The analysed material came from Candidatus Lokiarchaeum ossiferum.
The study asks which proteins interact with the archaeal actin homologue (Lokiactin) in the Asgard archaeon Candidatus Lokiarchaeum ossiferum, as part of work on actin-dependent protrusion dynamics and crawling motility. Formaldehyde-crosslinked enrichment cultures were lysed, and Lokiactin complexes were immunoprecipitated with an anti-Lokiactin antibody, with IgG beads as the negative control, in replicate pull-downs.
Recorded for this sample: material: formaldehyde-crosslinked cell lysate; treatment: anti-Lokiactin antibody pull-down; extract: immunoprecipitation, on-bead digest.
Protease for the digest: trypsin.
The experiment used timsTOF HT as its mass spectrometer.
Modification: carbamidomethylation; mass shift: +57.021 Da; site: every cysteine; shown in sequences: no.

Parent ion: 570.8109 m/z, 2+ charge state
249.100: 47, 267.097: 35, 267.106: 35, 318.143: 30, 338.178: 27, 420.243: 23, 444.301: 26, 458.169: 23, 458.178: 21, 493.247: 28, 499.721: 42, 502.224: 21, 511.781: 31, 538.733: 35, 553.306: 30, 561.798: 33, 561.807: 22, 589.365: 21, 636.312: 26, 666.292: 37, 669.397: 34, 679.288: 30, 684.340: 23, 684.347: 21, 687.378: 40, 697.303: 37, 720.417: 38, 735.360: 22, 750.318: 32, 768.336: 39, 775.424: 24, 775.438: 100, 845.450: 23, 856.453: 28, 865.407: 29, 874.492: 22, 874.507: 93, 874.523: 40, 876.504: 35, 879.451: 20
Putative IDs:
1) EHVMAEALIK 0.90
Mods: none
Molecular formula: C50H85N13O15S
Backbone bonds with an ion: 4 of 9
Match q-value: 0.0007
Neutral mass: 1139.607 Da
Labelled peaks:
- y7, 775.438
- y8, 874.507
- b2-H2O, 249.100
- b7, 768.336
- b6, 697.303
- b2, 267.106
- precursor-H2O^2, 561.798
- b7-H2O, 750.318
- b6-H2O, 679.288